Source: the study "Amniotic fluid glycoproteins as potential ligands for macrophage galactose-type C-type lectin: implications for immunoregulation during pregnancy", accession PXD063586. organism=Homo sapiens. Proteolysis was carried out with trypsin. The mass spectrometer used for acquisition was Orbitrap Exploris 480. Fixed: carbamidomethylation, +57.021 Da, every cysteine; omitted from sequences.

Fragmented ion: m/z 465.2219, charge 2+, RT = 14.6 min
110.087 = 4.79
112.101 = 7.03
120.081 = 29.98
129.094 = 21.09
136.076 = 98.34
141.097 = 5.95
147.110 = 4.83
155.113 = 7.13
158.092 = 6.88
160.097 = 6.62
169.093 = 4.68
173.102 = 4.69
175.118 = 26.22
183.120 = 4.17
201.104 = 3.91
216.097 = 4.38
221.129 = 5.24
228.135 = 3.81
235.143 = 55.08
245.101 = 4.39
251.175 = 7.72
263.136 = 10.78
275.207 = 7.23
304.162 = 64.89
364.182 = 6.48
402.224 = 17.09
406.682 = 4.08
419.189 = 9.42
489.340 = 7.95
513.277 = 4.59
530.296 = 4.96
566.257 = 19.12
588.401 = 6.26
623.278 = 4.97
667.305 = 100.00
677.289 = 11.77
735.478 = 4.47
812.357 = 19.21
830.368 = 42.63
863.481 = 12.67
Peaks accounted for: [(120.08, "imm F"), (136.08, "imm Y"), (158.09, "y1-NH3"), (175.12, "y1"), (235.14, "a2"), (263.14, "b2"), (304.16, "y2"), (406.68, "y6-H2O++"), (419.19, "y3"), (566.26, "y4"), (667.31, "y5"), (812.36, "y6-H2O"), (830.37, "y6")]
Putative peptide: VYTFDER - 0.99
PTMs: none
Theoretical neutral mass: 928.4290 Da
Matched intensity: 72%
Cleavages seen: 6 of 6
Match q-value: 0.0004
Protein match: Pappalysin-2 (PAPPA2, Q9BXP8)
Location: 1022-1028